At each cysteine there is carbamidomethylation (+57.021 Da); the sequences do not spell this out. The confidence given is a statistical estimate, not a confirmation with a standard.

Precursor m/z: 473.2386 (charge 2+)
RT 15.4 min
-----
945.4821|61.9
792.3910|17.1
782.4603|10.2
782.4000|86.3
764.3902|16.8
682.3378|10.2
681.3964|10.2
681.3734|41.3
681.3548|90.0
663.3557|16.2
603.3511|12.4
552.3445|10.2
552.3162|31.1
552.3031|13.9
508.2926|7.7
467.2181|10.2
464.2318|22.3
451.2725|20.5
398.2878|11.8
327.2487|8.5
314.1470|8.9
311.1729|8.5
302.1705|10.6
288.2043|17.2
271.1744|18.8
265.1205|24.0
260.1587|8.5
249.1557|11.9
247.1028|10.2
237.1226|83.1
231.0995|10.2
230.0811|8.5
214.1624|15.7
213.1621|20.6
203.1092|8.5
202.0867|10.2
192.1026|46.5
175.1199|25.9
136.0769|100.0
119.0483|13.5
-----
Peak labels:
  136.0769 Y immonium
  175.1199 y1
  231.0995 TE internal
  237.1226 a2
  247.1028 b2-H2O
  265.1205 b2
  271.1744 y2-NH3
  288.2043 y2
  451.2725 y3
  464.2318 precursor-H2O^2+
  552.3162 y4
  663.3557 y5-H2O
  681.3548 y5
  764.3902 y6-H2O
  782.4000 y6
Suggested sequence: YTETYLR 99%
Calculated monoisotopic mass: 944.4603 Da
Mass error: +2.4 ppm
Matched intensity: 59%
Backbone bonds with an ion: 6 of 6
Observed mass: 944.463 Da
Order not fixed by the main ion series: none

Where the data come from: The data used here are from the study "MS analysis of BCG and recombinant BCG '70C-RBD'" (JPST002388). The sample: organism: Mycobacterium bovis BCG; medium: Sauton medium; extract: SDS-PAGE gel band, in-gel trypsin digest. The proteins had been digested by trypsin. The mass spectrometer used for acquisition was TripleTOF 5600.